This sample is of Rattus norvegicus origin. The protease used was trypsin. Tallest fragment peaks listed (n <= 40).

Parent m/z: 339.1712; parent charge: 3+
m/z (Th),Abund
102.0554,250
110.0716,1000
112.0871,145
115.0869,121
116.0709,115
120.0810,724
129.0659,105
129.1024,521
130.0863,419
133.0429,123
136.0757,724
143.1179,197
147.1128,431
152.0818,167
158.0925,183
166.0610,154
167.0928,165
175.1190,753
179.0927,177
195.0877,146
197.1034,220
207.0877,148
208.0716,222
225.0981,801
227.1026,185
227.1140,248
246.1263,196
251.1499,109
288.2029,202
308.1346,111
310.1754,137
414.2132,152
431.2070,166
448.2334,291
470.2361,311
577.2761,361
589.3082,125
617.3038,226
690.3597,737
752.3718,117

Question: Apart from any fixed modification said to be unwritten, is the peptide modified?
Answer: Yep: carbamidomethylation on C6.

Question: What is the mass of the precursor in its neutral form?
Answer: In daltons, 1014.492, from (m/z − 1.00728) × 3.

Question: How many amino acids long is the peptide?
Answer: Residues: 8.

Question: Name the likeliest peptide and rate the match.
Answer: TSHLEC[Carbamidomethyl]IR
Confidence: secure
Close rivals: nothing close

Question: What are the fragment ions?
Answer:
- 102.06: immonium E
- 110.07: immonium H
- 112.09: immonium R-NH3
- 133.04: immonium C(cam)
- 158.09: y1-NH3+
- 175.12: y1+
- 288.20: y2+
- 308.13: b3-H2O+
- 414.21: y6++
- 431.21: y3-NH3+
- 448.23: y3+
- 577.28: y4+
- 690.36: y5+

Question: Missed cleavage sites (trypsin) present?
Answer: None.

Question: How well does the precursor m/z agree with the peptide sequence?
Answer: Calculation gives m/z 339.1712, hence an error of +0.1 ppm.

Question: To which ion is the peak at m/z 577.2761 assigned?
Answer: At m/z 577.2761: y4+, corresponding to the last 4 residues (ECIR), charge 1+.

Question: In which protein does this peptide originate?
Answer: Inhibitor of carbonic anhydrase (Inhca, A0ABK0LXQ3), residues 170 to 177; number of other genes with the same peptide: 1.